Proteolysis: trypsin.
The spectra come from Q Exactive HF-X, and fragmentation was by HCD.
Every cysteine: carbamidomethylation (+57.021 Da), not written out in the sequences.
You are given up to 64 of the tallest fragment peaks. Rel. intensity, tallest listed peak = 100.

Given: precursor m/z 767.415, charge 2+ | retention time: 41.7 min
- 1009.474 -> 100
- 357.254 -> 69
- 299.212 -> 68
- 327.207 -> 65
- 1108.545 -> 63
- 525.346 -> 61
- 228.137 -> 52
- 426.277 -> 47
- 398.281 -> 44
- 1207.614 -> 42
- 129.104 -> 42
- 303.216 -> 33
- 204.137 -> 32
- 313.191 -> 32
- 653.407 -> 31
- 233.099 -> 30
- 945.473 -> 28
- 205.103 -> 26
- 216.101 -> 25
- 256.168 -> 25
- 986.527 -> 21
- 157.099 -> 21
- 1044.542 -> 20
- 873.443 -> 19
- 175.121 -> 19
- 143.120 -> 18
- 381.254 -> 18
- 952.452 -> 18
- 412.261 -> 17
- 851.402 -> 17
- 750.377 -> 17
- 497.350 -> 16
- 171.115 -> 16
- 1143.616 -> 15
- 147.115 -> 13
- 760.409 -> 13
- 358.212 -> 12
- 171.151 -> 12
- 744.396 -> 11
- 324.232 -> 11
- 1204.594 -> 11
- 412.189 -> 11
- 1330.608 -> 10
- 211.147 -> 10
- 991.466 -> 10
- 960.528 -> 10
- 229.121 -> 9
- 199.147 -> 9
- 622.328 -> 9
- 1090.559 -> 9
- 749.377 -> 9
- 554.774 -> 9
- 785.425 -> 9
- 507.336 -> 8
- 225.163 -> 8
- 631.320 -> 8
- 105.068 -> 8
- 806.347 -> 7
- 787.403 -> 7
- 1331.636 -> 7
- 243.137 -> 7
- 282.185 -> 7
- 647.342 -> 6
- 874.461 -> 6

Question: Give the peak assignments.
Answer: 147.115 y1 +K, 204.137 y2 +G, 647.342 y6, 851.402 y8 +GM(+15.99), 952.452 y9 +T, 1009.474 y10 +G, 1108.545 y11 +V, 554.774 y11 2+, 1207.614 y12 +V, 171.115 b2 +GI, 228.137 b3 +G, 327.207 b4 +V, 426.277 b5 +V, 525.346 b6 +V, 129.104 y1-H2O, 787.403 y8-CH4SO, 945.473 y10-CH4SO, 991.466 y10-H2O, 1044.542 y11-CH4SO, 1143.616 y12-CH4SO, 507.336 b6-H2O, 143.120 a2, 299.212 a4, 398.281 a5, 497.350 a6, 216.101 internal GTG, 256.168 internal GVV

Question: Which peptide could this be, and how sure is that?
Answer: GIGVVVGTGM(+15.99)NTEVGK
Certainty: 0.99
Runners-up: none